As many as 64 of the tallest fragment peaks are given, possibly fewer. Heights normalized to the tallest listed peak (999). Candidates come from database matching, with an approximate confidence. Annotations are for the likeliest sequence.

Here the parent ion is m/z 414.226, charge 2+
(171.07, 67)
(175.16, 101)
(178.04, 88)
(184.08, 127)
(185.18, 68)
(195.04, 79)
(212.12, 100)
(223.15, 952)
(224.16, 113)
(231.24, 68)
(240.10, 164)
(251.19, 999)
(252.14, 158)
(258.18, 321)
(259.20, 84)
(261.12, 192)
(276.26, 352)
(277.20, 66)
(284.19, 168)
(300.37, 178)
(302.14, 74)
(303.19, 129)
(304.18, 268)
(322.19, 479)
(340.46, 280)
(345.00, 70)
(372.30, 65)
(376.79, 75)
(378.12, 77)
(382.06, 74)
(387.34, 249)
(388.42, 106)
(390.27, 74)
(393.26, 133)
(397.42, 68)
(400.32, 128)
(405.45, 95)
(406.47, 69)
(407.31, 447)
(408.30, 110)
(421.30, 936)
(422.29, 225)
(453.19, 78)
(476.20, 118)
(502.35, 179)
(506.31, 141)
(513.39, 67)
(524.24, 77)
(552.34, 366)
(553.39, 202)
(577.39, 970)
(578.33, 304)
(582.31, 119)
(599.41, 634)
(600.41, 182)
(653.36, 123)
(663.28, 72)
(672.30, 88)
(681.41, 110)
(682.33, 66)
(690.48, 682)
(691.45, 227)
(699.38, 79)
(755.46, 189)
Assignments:
ion	m/z
y2+	276.26
y3+	407.31
y4+	506.31
y5+	577.39
y6+	690.48
b2+	251.19
b3+	322.19
b4+	421.30
b5+	552.34
b6+	681.41
y3-NH3+	390.27
b3-H2O+	304.18
a2+	223.15
a6+	653.36
precursor-H2O++	405.45
y3+ isotope	408.30
b4+ isotope	422.29
y5+ isotope	578.33
y6+ isotope	691.45
Peptide candidates:
1) HLAVMEK, probability 99%
Modified residues: none; Chemical formula: C36H62N10O10S; Monoisotopic mass: 826.4371 Da; Intensity explained: 57%; Cleavages seen: 6 of 6; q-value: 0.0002; Precursor neutral mass: 826.437 Da

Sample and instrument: The sample: organism: enrichment culture (Acetobacterium wieringae and Comamonas sp.); material: cells; medium: H2/bicarbonate minimal medium; treatment: isoprene; time: 10 days. Proteins were proteolysed with trypsin. Instrument: Orbitrap Fusion Lumos; fragmentation: HCD. Fragment m/z values are accurate only to about 0.5.